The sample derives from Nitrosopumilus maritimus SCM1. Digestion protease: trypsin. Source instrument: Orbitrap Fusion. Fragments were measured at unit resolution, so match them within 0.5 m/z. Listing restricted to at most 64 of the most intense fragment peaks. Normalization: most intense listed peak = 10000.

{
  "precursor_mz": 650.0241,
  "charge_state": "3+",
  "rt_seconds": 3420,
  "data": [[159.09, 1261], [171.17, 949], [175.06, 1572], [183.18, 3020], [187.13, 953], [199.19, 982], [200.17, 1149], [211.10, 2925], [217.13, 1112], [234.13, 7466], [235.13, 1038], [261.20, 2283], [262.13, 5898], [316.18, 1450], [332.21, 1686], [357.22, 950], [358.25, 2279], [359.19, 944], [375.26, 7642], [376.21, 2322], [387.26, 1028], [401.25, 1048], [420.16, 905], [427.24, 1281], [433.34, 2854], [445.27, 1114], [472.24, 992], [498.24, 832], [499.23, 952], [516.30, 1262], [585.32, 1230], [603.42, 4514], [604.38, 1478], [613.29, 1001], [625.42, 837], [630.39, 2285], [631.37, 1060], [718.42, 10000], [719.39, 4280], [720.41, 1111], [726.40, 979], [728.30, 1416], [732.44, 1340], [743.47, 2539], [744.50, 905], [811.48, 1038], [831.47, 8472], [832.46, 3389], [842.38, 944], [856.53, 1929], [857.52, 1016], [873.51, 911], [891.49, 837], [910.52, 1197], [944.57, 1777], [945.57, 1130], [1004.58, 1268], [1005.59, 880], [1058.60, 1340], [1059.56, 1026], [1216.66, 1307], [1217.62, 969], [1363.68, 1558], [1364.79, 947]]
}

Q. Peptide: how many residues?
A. 18 residues in total.

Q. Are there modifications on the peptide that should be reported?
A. No modifications to list.

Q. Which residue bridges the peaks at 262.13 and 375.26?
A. For a gap of 113.13, the match is leucine or isoleucine (L/I), with residue mass 113.08.

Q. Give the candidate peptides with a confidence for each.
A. NFLPIFSANLIDGLTANK
Probability correct: 99%
Not ruled out: nothing close

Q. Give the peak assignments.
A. {"217.13": "y4 2+", "234.13": "a2", "261.20": "y2", "262.13": "b2", "332.21": "y3", "357.22": "b3-H2O", "358.25": "b3-NH3", "375.26": "b3", "376.21": "b3 M+1", "433.34": "y4", "472.24": "b4", "585.32": "b5 or y6-H2O", "603.42": "y6", "604.38": "y6 M+1", "718.42": "y7", "719.39": "y7 M+1", "732.44": "b6", "831.47": "y8", "832.46": "y8 M+1", "873.51": "b8-NH3", "944.57": "y9", "945.57": "y9 M+1", "1004.58": "b9", "1005.59": "b9 M+1", "1058.60": "y10", "1059.56": "y10 M+1", "1216.66": "y12", "1217.62": "y12 M+1", "1363.68": "y13", "1364.79": "y13 M+1"}